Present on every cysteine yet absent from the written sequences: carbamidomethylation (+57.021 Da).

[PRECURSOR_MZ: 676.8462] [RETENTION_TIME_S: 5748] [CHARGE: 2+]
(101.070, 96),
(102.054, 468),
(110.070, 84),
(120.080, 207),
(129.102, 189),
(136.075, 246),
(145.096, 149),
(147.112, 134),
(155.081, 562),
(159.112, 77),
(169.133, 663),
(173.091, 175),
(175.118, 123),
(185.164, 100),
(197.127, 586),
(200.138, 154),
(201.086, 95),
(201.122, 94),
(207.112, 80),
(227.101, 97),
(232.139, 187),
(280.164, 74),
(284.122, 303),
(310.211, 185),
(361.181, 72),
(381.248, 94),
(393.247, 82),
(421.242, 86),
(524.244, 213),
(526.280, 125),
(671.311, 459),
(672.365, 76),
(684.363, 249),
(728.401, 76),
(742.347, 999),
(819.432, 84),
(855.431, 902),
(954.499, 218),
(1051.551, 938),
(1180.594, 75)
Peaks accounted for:
  175.118 y1
  232.139 y2
  361.181 y3
  524.244 y4
  671.311 y5
  742.347 y6
  855.431 y7
  954.499 y8
  1051.551 y9
  526.280 y9^2+
  1180.594 y10
  173.091 b2
  155.081 b2-18
  284.122 b3-18
  145.096 a2
  169.133 int PV-28
  197.127 int PV
  227.101 int EP
  310.211 int PVI
  381.248 int PVIA
  102.054 Imm-E
  120.080 Imm-F
  136.075 Imm-Y
Interpretation: ATEPVIAFYEGR
Match confidence: 0.99
Alternative assignments: none found
Theoretical neutral mass: 1351.6772 Da
Bonds covered: 10 of 11
Source protein: Adenylate kinase isoenzyme 1 (AK1, A0A671VBF9)
Taxon: Sparus aurata

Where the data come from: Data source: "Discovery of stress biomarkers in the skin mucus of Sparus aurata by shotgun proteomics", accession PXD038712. The analysed material came from Sparus aurata. Experimental condition: material: skin mucus; treatment: hypoxia. Protein digestion was performed with trypsin. The spectra were recorded on Q Exactive.